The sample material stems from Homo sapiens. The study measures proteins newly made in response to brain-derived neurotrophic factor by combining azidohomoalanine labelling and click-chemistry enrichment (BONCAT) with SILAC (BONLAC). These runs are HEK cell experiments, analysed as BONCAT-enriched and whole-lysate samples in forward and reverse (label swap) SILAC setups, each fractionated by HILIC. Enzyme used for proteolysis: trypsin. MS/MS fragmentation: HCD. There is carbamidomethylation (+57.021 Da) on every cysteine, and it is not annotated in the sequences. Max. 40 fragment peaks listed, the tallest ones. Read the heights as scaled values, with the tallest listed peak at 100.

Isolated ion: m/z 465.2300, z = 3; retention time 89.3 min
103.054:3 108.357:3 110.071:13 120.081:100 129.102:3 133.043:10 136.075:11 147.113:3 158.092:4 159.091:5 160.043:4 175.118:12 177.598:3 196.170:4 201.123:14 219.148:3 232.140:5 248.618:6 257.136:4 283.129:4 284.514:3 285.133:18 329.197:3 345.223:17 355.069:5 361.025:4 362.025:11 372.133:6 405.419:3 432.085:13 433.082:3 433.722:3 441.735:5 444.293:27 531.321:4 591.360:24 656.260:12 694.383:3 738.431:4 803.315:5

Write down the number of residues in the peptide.
Peptide length = 11 residues.

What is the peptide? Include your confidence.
{"HFPNCFFVLGR": 0.90}

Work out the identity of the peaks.
mz,ion
110.071,immonium H
120.081,immonium F
133.043,immonium C(cam)
158.092,y1-NH3
175.118,y1
232.140,y2
248.618,b4(2+)
257.136,a2
285.133,b2
345.223,y3
372.133,int(PNC)
444.293,y4
591.360,y5
656.260,b5
738.431,y6